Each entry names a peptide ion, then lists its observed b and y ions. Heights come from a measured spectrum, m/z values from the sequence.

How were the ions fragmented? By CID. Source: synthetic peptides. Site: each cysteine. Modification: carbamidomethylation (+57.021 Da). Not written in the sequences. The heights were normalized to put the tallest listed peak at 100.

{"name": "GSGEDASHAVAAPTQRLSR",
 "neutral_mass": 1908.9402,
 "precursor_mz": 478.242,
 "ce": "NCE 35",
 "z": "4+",
 "ions": [[145.061, 2, "b2+"], [331.125, 1, "b4+"], [429.251, 4, "y7++"], [436.249, 3, "y12+++"], [456.196, 3, "b10++"], [464.770, 3, "y8++"], [465.260, 8, "y13+++"], [488.939, 11, "y14+++"], [500.288, 13, "y9++"], [527.233, 20, "b12++"], [549.823, 11, "y10++"], [570.296, 10, "y16+++"], [585.341, 6, "y11++"], [589.303, 100, "y17+++"]]}

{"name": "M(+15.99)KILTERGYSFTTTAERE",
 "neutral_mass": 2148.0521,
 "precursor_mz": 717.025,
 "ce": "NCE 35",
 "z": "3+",
 "ions": [[276.138, 5, "b2+"], [304.162, 2, "y2+"], [389.222, 10, "b3+"], [433.204, 1, "y3+"], [502.306, 2, "b4+"], [504.241, 4, "y4+"], [554.795, 2, "b9++"], [598.311, 2, "b10++"], [603.353, 1, "b5+"], [605.289, 6, "y5+"], [631.288, 2, "y11++"], [671.845, 4, "b11++"], [706.337, 8, "y6+"], [709.339, 2, "y12++"], [732.396, 1, "b6+"], [772.893, 2, "b13++"], [773.860, 5, "y13++"], [807.384, 9, "y7+"], [823.416, 2, "b14++"], [824.384, 25, "y14++"], [858.935, 2, "b15++"], [880.926, 100, "y15++"], [923.456, 2, "b16++"], [937.468, 87, "y16++"], [954.453, 5, "y8+"], [1001.507, 7, "b17++"], [1041.485, 4, "y9+"]]}

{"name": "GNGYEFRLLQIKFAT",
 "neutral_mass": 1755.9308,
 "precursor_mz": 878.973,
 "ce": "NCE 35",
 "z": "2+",
 "ions": [[466.266, 12, "y4+"], [467.292, 2, "y8++"], [579.350, 5, "y5+"], [589.801, 4, "b10++"], [646.343, 9, "b11++"], [668.267, 1, "b6+"], [683.398, 1, "y11++"], [707.409, 4, "y6+"], [710.391, 7, "b12++"], [764.930, 3, "y12++"], [783.925, 100, "b13++"], [793.440, 5, "y13++"], [819.444, 76, "b14++"], [820.493, 22, "y7+"], [824.369, 6, "b7+"], [850.462, 10, "y14++"], [933.577, 1, "y8+"], [937.453, 5, "b8+"], [1050.537, 22, "b9+"], [1089.678, 2, "y9+"], [1178.595, 23, "b10+"], [1236.746, 3, "y10+"], [1291.679, 48, "b11+"], [1419.774, 7, "b12+"]]}